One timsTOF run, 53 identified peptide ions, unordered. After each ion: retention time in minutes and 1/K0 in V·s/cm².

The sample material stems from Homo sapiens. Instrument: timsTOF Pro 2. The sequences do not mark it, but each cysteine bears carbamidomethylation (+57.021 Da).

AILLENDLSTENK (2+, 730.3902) RT 61.8 min; 1/K0 = 1.044
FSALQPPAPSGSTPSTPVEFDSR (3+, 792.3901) RT 74.0 min; 1/K0 = 0.952
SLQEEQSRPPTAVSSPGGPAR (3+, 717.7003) RT 40.8 min; 1/K0 = 0.909
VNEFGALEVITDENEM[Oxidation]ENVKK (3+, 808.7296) RT 73.7 min; 1/K0 = 1.006
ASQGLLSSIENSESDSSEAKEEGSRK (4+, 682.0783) RT 53.3 min; 1/K0 = 0.929
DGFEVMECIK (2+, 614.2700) RT 70.4 min; 1/K0 = 0.930
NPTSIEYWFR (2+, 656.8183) RT 76.9 min; 1/K0 = 0.962
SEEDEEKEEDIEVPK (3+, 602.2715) RT 43.6 min; 1/K0 = 0.922
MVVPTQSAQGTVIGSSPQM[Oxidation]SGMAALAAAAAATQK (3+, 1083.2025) RT 86.3 min; 1/K0 = 1.305
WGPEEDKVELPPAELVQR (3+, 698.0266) RT 73.9 min; 1/K0 = 0.889
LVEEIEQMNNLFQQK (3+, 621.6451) RT 82.9 min; 1/K0 = 0.889
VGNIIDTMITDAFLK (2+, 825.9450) RT 103.2 min; 1/K0 = 1.112
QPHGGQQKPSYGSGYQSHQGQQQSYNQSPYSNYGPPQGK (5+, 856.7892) RT 40.2 min; 1/K0 = 1.044
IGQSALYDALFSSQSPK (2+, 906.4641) RT 80.9 min; 1/K0 = 1.115
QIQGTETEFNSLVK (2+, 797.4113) RT 62.5 min; 1/K0 = 1.072
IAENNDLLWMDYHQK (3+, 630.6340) RT 66.3 min; 1/K0 = 0.913
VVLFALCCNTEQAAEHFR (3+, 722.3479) RT 76.7 min; 1/K0 = 0.996
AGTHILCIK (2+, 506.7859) RT 39.3 min; 1/K0 = 0.902
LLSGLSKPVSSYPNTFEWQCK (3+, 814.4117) RT 73.9 min; 1/K0 = 0.972
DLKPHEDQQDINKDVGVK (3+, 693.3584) RT 38.4 min; 1/K0 = 0.925
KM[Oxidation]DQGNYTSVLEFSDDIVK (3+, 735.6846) RT 77.5 min; 1/K0 = 1.020
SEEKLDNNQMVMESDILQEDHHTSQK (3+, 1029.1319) RT 56.6 min; 1/K0 = 1.189
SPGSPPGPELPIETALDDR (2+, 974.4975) RT 80.2 min; 1/K0 = 1.170
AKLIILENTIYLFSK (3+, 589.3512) RT 92.1 min; 1/K0 = 0.900
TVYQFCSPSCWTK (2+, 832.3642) RT 65.4 min; 1/K0 = 1.075
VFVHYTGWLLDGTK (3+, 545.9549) RT 75.3 min; 1/K0 = 0.848
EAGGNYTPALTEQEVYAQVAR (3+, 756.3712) RT 74.1 min; 1/K0 = 1.003
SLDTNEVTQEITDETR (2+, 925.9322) RT 67.9 min; 1/K0 = 1.122
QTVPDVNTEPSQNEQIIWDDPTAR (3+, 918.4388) RT 73.8 min; 1/K0 = 1.023
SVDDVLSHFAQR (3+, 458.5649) RT 65.9 min; 1/K0 = 0.819
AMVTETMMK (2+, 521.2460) RT 47.0 min; 1/K0 = 0.887
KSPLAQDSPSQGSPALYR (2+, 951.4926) RT 47.4 min; 1/K0 = 1.158
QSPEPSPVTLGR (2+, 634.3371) RT 48.6 min; 1/K0 = 0.953
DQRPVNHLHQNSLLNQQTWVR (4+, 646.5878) RT 54.9 min; 1/K0 = 0.919
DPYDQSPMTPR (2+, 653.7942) RT 46.2 min; 1/K0 = 0.978
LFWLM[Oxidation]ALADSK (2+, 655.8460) RT 90.8 min; 1/K0 = 0.972
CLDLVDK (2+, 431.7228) RT 47.1 min; 1/K0 = 0.813
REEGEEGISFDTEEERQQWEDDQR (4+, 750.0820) RT 57.3 min; 1/K0 = 0.983
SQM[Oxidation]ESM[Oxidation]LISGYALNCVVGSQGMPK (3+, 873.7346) RT 80.6 min; 1/K0 = 1.109
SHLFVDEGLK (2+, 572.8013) RT 51.2 min; 1/K0 = 0.949
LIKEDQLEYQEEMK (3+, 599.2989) RT 52.9 min; 1/K0 = 0.883
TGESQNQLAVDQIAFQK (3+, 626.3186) RT 65.1 min; 1/K0 = 0.911
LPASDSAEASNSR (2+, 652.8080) RT 30.3 min; 1/K0 = 0.947
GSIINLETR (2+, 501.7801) RT 55.6 min; 1/K0 = 0.869
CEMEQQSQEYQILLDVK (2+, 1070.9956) RT 77.8 min; 1/K0 = 1.223
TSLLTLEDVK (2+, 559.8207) RT 67.6 min; 1/K0 = 0.923
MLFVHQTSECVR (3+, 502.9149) RT 47.9 min; 1/K0 = 0.838
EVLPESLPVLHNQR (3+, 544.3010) RT 64.9 min; 1/K0 = 0.871
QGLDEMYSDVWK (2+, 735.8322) RT 75.7 min; 1/K0 = 1.032
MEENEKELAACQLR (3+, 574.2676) RT 43.9 min; 1/K0 = 0.891
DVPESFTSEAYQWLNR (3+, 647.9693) RT 91.5 min; 1/K0 = 0.898
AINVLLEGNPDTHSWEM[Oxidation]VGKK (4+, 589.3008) RT 64.9 min; 1/K0 = 0.894
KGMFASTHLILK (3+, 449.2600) RT 53.1 min; 1/K0 = 0.811